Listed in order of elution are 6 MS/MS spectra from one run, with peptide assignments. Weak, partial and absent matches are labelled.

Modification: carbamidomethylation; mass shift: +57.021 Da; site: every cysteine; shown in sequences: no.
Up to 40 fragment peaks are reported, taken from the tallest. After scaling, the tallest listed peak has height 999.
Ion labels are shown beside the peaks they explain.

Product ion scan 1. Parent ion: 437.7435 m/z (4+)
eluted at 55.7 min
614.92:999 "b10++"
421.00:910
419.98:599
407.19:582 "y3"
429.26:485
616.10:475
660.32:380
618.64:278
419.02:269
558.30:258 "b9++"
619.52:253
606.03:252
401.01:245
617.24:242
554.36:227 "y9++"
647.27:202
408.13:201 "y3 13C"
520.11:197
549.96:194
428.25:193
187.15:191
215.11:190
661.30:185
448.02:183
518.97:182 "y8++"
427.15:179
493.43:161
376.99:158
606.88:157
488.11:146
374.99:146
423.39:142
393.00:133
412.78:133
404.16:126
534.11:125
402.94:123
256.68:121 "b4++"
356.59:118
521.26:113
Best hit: NRLQEACKDILLFK
Match probability: 99%
Precursor mass error: -0.1 ppm

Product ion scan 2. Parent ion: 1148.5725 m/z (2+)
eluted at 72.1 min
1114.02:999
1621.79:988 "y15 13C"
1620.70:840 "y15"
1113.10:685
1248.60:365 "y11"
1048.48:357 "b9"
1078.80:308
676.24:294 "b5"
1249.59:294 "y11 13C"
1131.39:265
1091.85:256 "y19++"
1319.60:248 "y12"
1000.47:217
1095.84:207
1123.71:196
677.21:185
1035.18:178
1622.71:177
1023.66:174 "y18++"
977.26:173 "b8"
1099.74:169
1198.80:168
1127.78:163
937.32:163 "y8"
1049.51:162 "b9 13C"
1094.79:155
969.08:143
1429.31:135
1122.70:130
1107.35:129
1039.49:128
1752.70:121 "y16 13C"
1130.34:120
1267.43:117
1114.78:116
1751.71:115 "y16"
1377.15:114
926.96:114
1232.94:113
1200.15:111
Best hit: LHFFMPGFAPLTAQGSQQYR
Match probability: 90%
Precursor mass error: +2.0 ppm

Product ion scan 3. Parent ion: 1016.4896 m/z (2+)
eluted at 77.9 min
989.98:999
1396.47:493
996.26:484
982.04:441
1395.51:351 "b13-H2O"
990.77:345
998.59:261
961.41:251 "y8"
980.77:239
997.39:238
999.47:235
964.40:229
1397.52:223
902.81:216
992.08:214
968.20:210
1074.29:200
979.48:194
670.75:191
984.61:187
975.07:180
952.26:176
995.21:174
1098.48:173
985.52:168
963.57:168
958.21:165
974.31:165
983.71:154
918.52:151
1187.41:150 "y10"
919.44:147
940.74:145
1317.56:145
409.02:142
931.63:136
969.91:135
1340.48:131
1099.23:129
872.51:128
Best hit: GHYTEGAELIENVMDVVR
Match probability: 60%
Lower-ranked matches: something else, 40%

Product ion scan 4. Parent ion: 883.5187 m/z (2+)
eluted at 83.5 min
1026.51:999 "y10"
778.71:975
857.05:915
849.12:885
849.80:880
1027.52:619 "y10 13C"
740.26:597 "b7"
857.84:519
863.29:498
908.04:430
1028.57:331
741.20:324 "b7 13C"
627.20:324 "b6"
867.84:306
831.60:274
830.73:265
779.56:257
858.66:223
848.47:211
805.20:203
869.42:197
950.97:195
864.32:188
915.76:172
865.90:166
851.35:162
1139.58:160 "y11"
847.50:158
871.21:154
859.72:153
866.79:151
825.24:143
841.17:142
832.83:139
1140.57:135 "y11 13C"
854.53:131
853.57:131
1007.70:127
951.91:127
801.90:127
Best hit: IEIAEAIPAEGLVSILK
Match probability: 50%
Lower-ranked matches: QKLLAAIDEIDRPKR, 5%; something else, 45%
The fragments do not clearly separate these candidates.

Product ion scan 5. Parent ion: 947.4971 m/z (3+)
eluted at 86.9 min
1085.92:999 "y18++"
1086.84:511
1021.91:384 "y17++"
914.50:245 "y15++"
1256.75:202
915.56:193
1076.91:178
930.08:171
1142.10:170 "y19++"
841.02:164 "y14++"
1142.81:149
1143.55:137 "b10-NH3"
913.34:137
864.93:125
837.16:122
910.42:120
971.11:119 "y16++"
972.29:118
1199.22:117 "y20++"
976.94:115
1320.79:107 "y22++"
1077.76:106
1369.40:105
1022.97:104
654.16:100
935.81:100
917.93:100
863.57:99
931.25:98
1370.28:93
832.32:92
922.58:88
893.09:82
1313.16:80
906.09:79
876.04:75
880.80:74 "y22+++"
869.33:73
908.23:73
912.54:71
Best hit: LSENNIQTIFAVTEEFQPVYKELK
Match probability: 90%
Precursor mass error: +1.8 ppm

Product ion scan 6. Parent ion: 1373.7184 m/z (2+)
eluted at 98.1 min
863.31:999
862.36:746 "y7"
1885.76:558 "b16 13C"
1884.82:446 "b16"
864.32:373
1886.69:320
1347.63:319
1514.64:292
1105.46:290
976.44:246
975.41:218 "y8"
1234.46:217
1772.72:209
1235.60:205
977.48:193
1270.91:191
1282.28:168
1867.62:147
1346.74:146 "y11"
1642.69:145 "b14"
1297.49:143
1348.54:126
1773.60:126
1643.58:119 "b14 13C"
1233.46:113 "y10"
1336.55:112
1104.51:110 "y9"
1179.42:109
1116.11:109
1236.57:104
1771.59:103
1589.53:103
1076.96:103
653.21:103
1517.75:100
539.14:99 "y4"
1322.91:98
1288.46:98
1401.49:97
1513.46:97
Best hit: AQIVFEDLNQELLEELPILYNSR
Match probability: 90%
Precursor mass error: -0.1 ppm

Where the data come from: Digestion of the proteins employed trypsin. The technique used to fragment the peptides was CID. Low-resolution MS/MS; allow 0.5 m/z on fragment masses.